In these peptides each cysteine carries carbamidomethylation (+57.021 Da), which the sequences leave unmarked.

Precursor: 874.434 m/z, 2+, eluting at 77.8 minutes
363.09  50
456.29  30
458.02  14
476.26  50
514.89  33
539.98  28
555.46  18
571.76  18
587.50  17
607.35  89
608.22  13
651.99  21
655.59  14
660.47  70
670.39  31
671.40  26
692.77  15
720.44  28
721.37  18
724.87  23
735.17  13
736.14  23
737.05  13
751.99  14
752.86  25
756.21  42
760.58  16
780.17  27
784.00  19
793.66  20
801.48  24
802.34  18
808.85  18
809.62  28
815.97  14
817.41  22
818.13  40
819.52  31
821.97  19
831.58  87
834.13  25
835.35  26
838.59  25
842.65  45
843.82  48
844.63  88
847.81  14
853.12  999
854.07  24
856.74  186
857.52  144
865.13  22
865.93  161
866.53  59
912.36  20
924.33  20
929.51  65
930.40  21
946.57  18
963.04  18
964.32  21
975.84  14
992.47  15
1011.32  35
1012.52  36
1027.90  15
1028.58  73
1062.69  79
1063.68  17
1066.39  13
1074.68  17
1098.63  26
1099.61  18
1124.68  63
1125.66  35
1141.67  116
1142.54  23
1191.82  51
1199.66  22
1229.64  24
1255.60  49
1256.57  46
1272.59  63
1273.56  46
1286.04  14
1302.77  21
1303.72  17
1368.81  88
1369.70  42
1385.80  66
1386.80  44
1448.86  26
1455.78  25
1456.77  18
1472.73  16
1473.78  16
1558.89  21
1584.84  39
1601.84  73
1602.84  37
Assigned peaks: y4 476.26; y5 607.35; y5 iso1 608.22; y11(2+) 660.47; y6 720.44; y7 819.52; b8 929.51; b8 iso1 930.40; b9 1028.58; y9 1062.69; y9 iso1 1063.68; b10-17 1124.68; b10-17 iso1 1125.66; b10 1141.67; b10 iso1 1142.54; y10 1191.82; b11-17 1255.60; b11-17 iso1 1256.57; b11 1272.59; b11 iso1 1273.56; y11-17 1302.77; y11-17 iso1 1303.72; b12-17 1368.81; b12-17 iso1 1369.70; b12 1385.80; b12 iso1 1386.80; y12 1448.86; b13-17 1455.78; b13-17 iso1 1456.77; b14-17 1584.84; b14 1601.84; b14 iso1 1602.84
Candidate peptides:
1. (+43.01)-ANAEQESRVLMLSEK (confidence 85%)
2. none of these (confidence 15%)
Molecular formula: C71H122N22O27S
Matched intensity: 33%
Bond coverage: 10 of 14
Taxon: Bacillus subtilis
Observed mass: 1746.853 Da
Residues the ladder does not order: A1-A3, S7-R8, S13-E14

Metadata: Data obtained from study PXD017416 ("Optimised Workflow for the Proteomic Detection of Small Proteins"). The sample was prepared from Bacillus subtilis subsp. subtilis str. 168. Conditions of this sample: strain: 168 trp+; material: cells; extract: Lys-C digest; method: LTQ Orbitrap Elite, CID. Fragmented using CID. Fragments were measured at unit resolution, so match them within 0.5 m/z.